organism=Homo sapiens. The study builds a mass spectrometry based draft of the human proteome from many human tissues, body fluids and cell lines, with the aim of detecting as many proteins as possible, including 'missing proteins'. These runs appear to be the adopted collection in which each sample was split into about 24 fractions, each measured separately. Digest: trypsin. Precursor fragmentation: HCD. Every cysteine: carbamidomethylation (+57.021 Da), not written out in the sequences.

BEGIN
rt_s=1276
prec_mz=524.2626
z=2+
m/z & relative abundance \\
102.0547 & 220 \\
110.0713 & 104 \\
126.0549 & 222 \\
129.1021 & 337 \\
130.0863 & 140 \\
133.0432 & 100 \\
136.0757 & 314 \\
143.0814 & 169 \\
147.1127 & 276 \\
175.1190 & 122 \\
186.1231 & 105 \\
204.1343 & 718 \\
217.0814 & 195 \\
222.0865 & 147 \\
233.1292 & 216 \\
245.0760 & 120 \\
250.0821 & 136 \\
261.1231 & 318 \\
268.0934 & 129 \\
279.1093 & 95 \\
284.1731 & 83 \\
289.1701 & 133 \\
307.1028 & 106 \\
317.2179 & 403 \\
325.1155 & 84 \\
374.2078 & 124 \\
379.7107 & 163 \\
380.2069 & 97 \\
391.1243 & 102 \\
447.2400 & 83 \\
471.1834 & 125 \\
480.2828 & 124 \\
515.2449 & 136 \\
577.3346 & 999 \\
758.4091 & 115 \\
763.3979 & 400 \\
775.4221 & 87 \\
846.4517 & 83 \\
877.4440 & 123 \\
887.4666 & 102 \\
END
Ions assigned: [(147.1127, "y1 +K"), (204.1343, "y2 +G"), (317.2179, "y3 +I"), (480.2828, "y4 +Y"), (577.3346, "y5 +P"), (289.1701, "y5^2"), (763.3979, "y7 +GE"), (877.4440, "y8 +N"), (471.1834, "b4"), (129.1021, "y1-H2O"), (130.0863, "y1-NH3"), (186.1231, "y2-H2O"), (268.0934, "b2-NH3"), (325.1155, "b3-NH3"), (143.0814, "a1"), (233.1292, "int. PY-CO"), (261.1231, "int. PY"), (374.2078, "int. PYI"), (102.0547, "imm. E"), (136.0757, "imm. Y")]
Candidate peptides:
1. (+42.01)-QNGEPYIGK [very likely, 90%]
Modified residues: acetylation on the N-terminus | Chemical formula: C46H70N12O16 | Theoretical neutral mass: 1046.5033 Da | Explained intensity: 69% | Cleavages seen: 7 of 8 | From protein: Cartilage intermediate layer protein 1 (CILP, O75339) | Protein positions: 611-619 | Protein's organism: Homo sapiens | Residues whose order the peaks leave open: G3-E4